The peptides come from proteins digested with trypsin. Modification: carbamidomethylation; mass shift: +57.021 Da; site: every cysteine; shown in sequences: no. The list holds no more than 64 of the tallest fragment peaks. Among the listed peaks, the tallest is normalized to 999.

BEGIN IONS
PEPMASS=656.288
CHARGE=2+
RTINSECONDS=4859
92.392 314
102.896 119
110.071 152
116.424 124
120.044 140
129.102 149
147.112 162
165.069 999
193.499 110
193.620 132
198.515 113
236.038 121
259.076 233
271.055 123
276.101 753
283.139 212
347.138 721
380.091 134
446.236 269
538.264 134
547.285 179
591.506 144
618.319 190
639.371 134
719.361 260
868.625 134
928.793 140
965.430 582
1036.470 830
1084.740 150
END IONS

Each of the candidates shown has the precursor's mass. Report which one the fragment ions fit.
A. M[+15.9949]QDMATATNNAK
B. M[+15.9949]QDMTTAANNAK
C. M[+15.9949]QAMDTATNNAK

Option C: M[+15.9949]QAMDTATNNAK. Matched b and y ions: 7 for A, 4 for B and 9 for C.

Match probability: 99%
Fragment matches: 147.11: y1 | 446.24: y4 | 547.29: y5 | 618.32: y6 | 719.36: y7 | 965.43: y9 | 1036.47: y10 | 276.10: b2 | 347.14: b3 | 129.10: y1-H2O | 259.08: b2-NH3 | 283.14: b3-CH4SO